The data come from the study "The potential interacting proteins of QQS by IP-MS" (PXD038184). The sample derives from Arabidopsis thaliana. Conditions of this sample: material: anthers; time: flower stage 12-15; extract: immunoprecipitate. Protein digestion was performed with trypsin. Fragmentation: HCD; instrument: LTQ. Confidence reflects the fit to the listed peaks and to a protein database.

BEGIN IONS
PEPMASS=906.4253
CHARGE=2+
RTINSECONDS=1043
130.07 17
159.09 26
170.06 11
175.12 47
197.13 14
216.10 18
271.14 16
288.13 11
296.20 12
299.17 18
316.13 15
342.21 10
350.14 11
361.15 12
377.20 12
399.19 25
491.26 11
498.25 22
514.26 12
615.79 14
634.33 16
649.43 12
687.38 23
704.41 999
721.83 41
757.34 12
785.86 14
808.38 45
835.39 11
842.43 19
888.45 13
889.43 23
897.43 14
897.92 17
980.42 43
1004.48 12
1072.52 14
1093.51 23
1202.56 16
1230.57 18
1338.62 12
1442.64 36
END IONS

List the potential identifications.
AAVGAPDHLGDC[Propionamide]PFSQR (prob. 90%)

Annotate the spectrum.
ion	m/z
y1	175.12
b4	299.17
internal PDH	350.14
y10^2+	615.79
y5	634.33
y12^2+	721.83
y13^2+	757.34
y14^2+	785.86
y6	808.38
y15^2+	835.39
p-18^2+	897.43
p-17^2+	897.92
y8	980.42
b11	1004.48
y9	1093.51
y10	1230.57
y12	1442.64

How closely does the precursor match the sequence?
The mass error is -3.3 ppm, as the calculated m/z is 906.4283.

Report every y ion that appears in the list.
y1, y5, y6, y8, y9, y10, y12, y13, y14 and y15.